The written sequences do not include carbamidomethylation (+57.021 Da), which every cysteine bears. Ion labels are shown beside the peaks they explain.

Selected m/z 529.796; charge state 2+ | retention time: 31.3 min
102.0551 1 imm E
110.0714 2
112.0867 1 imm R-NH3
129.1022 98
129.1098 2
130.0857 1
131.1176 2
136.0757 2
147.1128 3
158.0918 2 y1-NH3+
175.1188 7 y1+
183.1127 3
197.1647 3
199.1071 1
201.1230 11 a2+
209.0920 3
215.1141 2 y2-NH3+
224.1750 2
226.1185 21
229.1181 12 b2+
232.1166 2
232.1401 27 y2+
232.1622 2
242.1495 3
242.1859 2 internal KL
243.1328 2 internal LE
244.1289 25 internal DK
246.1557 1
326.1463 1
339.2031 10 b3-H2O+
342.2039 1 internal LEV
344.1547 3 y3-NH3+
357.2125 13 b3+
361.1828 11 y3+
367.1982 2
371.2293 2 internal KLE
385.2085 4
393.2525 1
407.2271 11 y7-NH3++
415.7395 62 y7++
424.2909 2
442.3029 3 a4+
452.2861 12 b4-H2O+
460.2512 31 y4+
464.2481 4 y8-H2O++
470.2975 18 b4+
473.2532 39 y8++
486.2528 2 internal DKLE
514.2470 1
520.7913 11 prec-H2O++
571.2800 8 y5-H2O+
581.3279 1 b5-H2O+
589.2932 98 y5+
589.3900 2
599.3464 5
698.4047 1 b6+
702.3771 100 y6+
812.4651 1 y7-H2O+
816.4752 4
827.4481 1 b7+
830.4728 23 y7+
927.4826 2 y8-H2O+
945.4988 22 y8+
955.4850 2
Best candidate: IDKLEVEGR
Confidence: 99%
Formula: C45H79N13O16
Explained intensity: 77%
Taxon: Marchantia polymorpha

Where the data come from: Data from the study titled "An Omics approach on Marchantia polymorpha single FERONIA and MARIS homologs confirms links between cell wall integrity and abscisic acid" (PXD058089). Sampled organism(s): Marchantia polymorpha. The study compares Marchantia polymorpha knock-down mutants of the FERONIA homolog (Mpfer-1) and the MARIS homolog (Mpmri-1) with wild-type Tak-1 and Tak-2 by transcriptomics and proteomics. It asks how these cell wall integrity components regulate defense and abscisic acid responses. Sample details: run type: fraction series; material: thallus with rhizoids; pooled conditions: Tak-1, Tak-2, Mpfer-1, Mpmri-1; extract: strong cation exchange fractionation; fraction: SCX fraction 8. Enzyme: trypsin. MS/MS on Q Exactive Plus, fragmentation by HCD.